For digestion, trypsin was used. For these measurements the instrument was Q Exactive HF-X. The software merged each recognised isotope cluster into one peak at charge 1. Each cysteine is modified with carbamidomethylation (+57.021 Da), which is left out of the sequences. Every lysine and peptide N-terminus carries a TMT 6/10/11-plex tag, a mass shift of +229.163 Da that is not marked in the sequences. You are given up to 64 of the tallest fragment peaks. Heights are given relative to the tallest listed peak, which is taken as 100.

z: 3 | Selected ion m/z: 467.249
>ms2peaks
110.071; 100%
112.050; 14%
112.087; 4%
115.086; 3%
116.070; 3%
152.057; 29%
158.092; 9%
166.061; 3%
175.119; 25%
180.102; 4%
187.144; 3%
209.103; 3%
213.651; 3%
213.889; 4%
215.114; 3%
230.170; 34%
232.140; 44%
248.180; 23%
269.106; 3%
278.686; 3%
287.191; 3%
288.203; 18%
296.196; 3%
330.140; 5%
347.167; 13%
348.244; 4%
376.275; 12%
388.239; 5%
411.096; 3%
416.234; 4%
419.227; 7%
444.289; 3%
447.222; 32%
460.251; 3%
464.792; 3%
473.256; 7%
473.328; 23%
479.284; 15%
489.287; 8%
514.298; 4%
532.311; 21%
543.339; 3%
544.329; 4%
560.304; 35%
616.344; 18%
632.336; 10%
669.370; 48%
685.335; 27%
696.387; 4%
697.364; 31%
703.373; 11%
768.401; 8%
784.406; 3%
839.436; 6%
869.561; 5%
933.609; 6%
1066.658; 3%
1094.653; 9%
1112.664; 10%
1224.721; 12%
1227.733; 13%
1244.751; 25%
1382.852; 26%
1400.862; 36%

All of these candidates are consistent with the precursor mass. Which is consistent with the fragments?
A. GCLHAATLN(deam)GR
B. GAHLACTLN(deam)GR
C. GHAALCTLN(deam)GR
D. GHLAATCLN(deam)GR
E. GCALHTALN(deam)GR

Candidate A: GCLHAATLN(deam)GR. Number of matched b and y ions: 12 for A, 6 for B, 6 for C, 5 for D and 8 for E.

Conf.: 0.99
Assigned peaks: immonium H = 110.071; a4 = 669.370; y2 = 232.140; b3 = 560.304; cleaved tag = 230.170; b2 = 447.222; b4 = 697.364; y1 = 175.119; a3 = 532.311; y3 = 347.167; y7 = 703.373; y6 = 632.336; y1-17 = 158.092; b5 = 768.401; a2 = 419.227; b6 = 839.436; y3-17 = 330.140; immonium R-17 = 112.087; y2-17 = 215.114; b1 = 287.191; y4 = 460.251; int(HA) = 209.103